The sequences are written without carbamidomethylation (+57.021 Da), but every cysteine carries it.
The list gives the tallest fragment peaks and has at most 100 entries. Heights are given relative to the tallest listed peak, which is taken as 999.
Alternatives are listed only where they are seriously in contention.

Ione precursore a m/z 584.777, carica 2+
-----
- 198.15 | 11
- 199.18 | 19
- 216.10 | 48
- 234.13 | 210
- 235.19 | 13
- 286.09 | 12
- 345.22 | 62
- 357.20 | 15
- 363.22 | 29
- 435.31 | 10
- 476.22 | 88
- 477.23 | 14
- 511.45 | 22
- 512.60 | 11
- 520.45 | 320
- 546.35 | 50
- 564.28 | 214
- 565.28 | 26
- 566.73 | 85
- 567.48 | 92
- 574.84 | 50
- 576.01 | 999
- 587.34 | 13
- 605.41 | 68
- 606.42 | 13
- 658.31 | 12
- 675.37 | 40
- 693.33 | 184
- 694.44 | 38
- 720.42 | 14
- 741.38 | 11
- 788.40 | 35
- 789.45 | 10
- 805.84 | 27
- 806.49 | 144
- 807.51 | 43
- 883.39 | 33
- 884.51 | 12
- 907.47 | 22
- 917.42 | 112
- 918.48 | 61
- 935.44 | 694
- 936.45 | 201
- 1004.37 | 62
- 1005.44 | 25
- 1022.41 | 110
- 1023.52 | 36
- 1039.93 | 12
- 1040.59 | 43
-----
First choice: ERYDEIESK
Confidence in the match: confident
Alternatives: none
Theoretical neutral mass: 1167.5408 Da
Bonds covered: 7 of 8
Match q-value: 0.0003
Precursor neutral mass: 1167.539 Da
Order not shown by the fragments: Y3-D4
Peak annotations:
234.13 → y2
363.22 → y3
476.22 → y4
605.41 → y5
883.39 → y7
520.45 → y8++
564.28 → b4
693.33 → b5
806.49 → b6
935.44 → b7
1022.41 → b8
216.10 → y2-H2O
345.22 → y3-H2O
587.34 → y5-H2O
546.35 → b4-H2O
675.37 → b5-H2O
788.40 → b6-H2O
917.42 → b7-H2O
1004.37 → b8-H2O
907.47 → a7
576.01 → precursor-H2O++
477.23 → y4 isotope
565.28 → b4 isotope
606.42 → y5 isotope
694.44 → b5 isotope
807.51 → b6 isotope
884.51 → y7 isotope
936.45 → b7 isotope
1023.52 → b8 isotope

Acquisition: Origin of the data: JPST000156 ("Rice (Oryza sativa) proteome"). The specimen is from Oryza sativa. Experimental condition: material: undifferentiated cultured cells; extract: tryptic digest. Proteolysis: trypsin. The instrument used was LTQ Orbitrap. Fragment tolerance: 0.5 m/z.